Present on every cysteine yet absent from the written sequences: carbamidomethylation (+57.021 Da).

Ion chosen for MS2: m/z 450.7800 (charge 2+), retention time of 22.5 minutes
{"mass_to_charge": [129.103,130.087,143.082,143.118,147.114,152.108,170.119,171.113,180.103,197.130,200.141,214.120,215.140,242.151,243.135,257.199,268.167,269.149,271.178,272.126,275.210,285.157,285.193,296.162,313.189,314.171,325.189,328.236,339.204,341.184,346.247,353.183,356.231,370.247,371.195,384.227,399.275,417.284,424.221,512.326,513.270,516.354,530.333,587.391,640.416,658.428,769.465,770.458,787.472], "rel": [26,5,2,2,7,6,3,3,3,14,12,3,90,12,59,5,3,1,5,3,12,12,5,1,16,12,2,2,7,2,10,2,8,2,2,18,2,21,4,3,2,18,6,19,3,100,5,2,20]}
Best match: LEAAVAAKK - 0.99
Elemental formula: C40H73N11O12
Precursor error: +1.6 ppm
Matched intensity: 81%
Bond coverage: 8 of 8
Measured neutral mass: 899.545 Da
Residues whose order the peaks leave open: none
Labelled peaks: 147.114: y1 | 275.210: y2 | 346.247: y3 | 417.284: y4 | 516.354: y5 | 587.391: y6 | 658.428: y7 | 787.472: y8 | 243.135: b2 | 314.171: b3 | 129.103: y1-18 | 130.087: y1-17 | 257.199: y2-18 | 328.236: y3-18 | 399.275: y4-18 | 769.465: y8-18 | 296.162: b3-18 | 215.140: a2 | 143.082: internal AA | 143.118: internal AV-28 | 171.113: internal AV | 200.141: internal AK | 242.151: internal AAV | 271.178: internal AAK | 272.126: internal EAA | 313.189: internal AAVA | 370.247: internal VAAK | 371.195: internal EAAV

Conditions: Sample organism: Homo sapiens. Peptide fragmentation: HCD.